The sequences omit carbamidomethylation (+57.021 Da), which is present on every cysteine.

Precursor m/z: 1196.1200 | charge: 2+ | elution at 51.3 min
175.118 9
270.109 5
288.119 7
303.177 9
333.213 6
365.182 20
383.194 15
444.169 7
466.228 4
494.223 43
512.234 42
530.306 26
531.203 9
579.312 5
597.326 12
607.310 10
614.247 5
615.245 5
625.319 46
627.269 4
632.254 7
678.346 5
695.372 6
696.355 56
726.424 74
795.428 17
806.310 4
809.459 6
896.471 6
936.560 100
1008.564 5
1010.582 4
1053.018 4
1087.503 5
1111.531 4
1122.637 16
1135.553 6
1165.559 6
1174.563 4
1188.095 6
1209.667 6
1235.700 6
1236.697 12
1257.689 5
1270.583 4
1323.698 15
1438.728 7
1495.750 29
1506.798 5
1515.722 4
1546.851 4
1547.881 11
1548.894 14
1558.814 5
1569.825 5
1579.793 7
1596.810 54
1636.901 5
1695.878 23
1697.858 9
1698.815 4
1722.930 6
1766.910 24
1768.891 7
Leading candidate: (-17.03)-QLGTEIAVTGDNSWPLPVNIQR (confidence 99%)
Calculated mass: 2390.2230 Da; Matched intensity: 76%
Interpreted peaks:
175.118 9 y1
270.109 5 internal-GTE-H2O
288.119 7 internal-GTE
303.177 9 y2
333.213 6 unassigned
365.182 20 b4-H2O
383.194 15 b4
444.169 7 unassigned
466.228 4 unassigned
494.223 43 b5-H2O
512.234 42 b5
530.306 26 y4
531.203 9 unassigned
579.312 5 unassigned
597.326 12 a6
607.310 10 b6-H2O
614.247 5 unassigned
615.245 5 unassigned
625.319 46 b6
627.269 4 unassigned
632.254 7 unassigned
678.346 5 b7-H2O
695.372 6 unassigned
696.355 56 b7
726.424 74 y6
795.428 17 b8
806.310 4 unassigned
809.459 6 unassigned
896.471 6 b9
936.560 100 y8
1008.564 5 unassigned
1010.582 4 unassigned
1053.018 4 unassigned
1087.503 5 unassigned
1111.531 4 unassigned
1122.637 16 y9
1135.553 6 unassigned
1165.559 6 unassigned
1174.563 4 unassigned
1188.095 6 unassigned
1209.667 6 y10
1235.700 6 unassigned
1236.697 12 unassigned
1257.689 5 unassigned
1270.583 4 unassigned
1323.698 15 y11
1438.728 7 y12
1495.750 29 y13
1506.798 5 unassigned
1515.722 4 unassigned
1546.851 4 unassigned
1547.881 11 unassigned
1548.894 14 unassigned
1558.814 5 unassigned
1569.825 5 unassigned
1579.793 7 y14-NH3
1596.810 54 y14
1636.901 5 unassigned
1695.878 23 y15
1697.858 9 unassigned
1698.815 4 unassigned
1722.930 6 unassigned
1766.910 24 y16
1768.891 7 unassigned

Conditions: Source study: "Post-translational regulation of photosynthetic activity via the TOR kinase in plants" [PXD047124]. Species of origin: Nicotiana benthamiana. Conditions of this sample: material: leaf. The digesting enzyme was trypsin. Instrument: Q Exactive, HCD.